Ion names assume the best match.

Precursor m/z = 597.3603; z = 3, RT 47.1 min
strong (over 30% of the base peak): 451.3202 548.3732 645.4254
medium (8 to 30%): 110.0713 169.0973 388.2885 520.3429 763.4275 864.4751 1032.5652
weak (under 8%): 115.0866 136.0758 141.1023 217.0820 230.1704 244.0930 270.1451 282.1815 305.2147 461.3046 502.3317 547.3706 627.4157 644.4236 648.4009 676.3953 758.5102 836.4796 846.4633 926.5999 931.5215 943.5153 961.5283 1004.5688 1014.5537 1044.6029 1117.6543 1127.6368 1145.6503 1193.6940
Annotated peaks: 141.1023 [int. PA-CO], 169.0973 [int. PA], 217.0820 [int. DT], 244.0930 [int. QD], 270.1451 [int. TPA], 282.1815 [int. PAL], 305.2147 [whole tag], 451.3202 [y1], 502.3317 [b2-H2O], 520.3429 [b2], 548.3732 [y2], 627.4157 [y3-H2O], 645.4254 [y3], 648.4009 [b3], 676.3953 [int. K[TMTpro]QD], 758.5102 [y4], 763.4275 [b4], 836.4796 [a5], 846.4633 [b5-H2O], 864.4751 [b5], 926.5999 [y6], 943.5153 [b6-H2O], 961.5283 [b6], 1004.5688 [a7], 1014.5537 [b7-H2O], 1032.5652 [b7], 1117.6543 [a8], 1127.6368 [b8-H2O], 1145.6503 [b8]
Peptide candidates:
#1 SK[TMTpro]QDTPALPPK[TMTpro] 0.99
Formula: C68[13C]14H138N16[15N]4O23
Theoretical neutral mass: 1789.0595 Da
From protein: Epidermal growth factor receptor substrate 15-like 1 (Eps15l1, A0A8I6A726)
Location: 772-782

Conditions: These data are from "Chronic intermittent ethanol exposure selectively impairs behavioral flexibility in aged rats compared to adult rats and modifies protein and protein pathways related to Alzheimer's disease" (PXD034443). Sampled organism(s): Rattus norvegicus. Experimental condition: material: hippocampus; time: young adult (8 weeks old at start); tmt mix: ethanol gavage and water gavage rats; fraction: 1. enzyme=trypsin. Recorded on Q Exactive HF.